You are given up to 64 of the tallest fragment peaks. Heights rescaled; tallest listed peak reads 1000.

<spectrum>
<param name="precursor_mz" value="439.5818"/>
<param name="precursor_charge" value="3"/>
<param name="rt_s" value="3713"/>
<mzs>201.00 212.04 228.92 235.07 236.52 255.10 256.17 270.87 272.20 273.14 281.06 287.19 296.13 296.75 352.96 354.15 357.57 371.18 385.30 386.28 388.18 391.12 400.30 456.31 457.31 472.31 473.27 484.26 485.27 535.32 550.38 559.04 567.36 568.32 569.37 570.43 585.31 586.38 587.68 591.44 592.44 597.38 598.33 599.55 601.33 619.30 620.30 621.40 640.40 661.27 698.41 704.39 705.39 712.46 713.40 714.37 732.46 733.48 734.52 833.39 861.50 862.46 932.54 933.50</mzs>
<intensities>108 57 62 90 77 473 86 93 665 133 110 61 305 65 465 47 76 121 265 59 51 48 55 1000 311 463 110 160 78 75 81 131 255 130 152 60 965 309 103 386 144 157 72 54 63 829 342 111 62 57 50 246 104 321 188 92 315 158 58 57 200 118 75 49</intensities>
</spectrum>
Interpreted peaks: 272.20 [y2+], 385.30 [y3+], 386.28 [y3+ iso1], 456.31 [y4+], 457.31 [y4+ iso1], 472.31 [b4+], 473.27 [b4+ iso1], 559.04 [y9++], 567.36 [y5-H2O+], 585.31 [y5+], 586.38 [y5+ iso1], 601.33 [b5-H2O+], 619.30 [b5+], 620.30 [b5+ iso1], 698.41 [y6+], 732.46 [b6+], 733.48 [b6+ iso1], 861.50 [b7+], 862.46 [b7+ iso1], 932.54 [b8+], 933.50 [b8+ iso1]
Candidates:
#1 TVRDFLEALPR, almost certain, 99%
Modifications: none | Formula: C59H97N17O17 | Monoisotopic mass: 1315.7248 Da | Matched intensity: 55% | Backbone bonds with an ion: 7 of 10 | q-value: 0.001

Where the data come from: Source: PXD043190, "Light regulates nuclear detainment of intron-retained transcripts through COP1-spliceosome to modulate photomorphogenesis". The sample comes from Arabidopsis thaliana. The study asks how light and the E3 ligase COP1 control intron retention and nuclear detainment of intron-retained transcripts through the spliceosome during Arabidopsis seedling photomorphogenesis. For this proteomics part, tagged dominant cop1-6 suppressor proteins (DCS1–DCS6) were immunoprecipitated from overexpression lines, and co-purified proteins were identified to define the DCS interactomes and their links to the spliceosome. Recorded for this sample: genotype: DCS5 overexpression (YFP tag); treatment: immunoprecipitation bait DCS5 (YFP tag). Proteins were digested with trypsin. Instrument: Orbitrap Fusion; fragmentation: HCD. Fragment m/z values are accurate only to about 0.5.